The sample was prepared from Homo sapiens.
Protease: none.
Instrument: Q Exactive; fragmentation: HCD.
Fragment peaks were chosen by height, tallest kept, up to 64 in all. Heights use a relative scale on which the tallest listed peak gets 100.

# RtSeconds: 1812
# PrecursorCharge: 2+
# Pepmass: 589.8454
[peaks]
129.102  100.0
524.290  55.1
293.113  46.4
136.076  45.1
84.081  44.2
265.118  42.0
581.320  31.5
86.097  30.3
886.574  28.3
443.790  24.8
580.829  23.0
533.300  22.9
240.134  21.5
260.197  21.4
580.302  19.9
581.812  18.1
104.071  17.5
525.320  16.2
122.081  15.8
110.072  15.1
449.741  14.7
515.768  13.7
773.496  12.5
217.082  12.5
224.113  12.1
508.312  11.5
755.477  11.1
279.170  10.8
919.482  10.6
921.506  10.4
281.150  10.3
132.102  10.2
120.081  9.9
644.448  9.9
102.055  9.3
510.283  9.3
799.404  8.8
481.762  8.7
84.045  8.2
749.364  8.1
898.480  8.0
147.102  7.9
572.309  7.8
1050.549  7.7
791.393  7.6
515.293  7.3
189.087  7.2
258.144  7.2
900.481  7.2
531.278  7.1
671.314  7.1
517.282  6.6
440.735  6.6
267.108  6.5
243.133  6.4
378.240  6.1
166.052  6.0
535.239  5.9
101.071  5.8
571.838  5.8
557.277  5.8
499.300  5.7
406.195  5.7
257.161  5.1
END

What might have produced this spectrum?
YELEKQKKL
Match confidence: very high, 99%

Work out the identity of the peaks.
y1 +L: 132.102
y2 +K: 260.197
y5 +KQK: 644.448
y6 +E: 773.496
y7 +L: 886.574
y7++: 443.790
y8++ +E: 508.312
b2 +YE: 293.113
b3 +L: 406.195
b4 +E: 535.239
b6 +KQ: 791.393
b7 +K: 919.482
b8++ +K: 524.290
y6-H2O: 755.477
y6-H2O++: 378.240
y8-H2O++: 499.300
b8-H2O++: 515.293
a2: 265.118
internal EK-H2O: 240.134
internal EL: 243.133
internal KQ: 257.161
internal EK: 258.144
immonium E-H2O: 84.045
immonium K-NH3: 84.081
immonium L/I: 86.097
immonium Q: 101.071
immonium E: 102.055
immonium Y: 136.076

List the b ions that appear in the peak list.
b2, b3, b4, b6, b7 and b8.

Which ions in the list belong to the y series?
y1, y2, y5, y6, y7 and y8.